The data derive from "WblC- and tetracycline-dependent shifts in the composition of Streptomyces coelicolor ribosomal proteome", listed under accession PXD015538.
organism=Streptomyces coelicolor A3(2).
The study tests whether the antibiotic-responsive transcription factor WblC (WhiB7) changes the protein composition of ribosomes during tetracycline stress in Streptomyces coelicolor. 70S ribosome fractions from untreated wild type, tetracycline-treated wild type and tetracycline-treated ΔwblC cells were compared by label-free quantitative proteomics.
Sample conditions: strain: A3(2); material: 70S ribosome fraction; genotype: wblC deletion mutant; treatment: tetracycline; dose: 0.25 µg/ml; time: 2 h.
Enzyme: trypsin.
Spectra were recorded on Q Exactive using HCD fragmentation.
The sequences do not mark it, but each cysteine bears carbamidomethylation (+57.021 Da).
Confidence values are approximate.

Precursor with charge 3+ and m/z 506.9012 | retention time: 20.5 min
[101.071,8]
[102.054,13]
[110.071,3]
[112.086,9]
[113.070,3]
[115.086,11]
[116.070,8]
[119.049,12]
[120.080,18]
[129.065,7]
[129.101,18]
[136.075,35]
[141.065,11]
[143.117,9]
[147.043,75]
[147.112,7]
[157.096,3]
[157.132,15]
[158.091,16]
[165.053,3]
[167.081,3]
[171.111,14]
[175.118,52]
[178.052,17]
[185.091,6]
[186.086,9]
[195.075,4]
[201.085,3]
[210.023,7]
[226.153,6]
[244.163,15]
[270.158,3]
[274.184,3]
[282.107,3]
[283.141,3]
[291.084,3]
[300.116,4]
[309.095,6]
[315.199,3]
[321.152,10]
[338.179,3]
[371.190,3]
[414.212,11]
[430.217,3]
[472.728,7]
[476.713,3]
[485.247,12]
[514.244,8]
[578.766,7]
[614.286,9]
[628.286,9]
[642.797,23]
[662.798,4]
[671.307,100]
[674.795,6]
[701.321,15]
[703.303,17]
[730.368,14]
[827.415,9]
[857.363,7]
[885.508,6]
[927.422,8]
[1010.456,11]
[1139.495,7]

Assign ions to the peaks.
y1 175.118, y2 338.179, y3 485.247, y4 614.286, y5 701.321, y7++ 472.728, y11++ 674.795, y12++ 703.303, b2 171.111, y1-NH3 158.091, y2-NH3 321.152, y7-NH3 927.422, y11-CH4SO++ 642.797, y12-CH4SO++ 671.307, a2 143.117, internal GGA 186.086, imm(E) 102.054, imm(R-NH3) 112.086, imm(F) 120.080, imm(Y) 136.075

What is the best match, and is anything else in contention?
LGGAEM[Oxidation]SRSEFYR
Match confidence: near certain
Next best: nothing close

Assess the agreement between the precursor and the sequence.
We calculate m/z 506.9050, so the error is -7.6 ppm.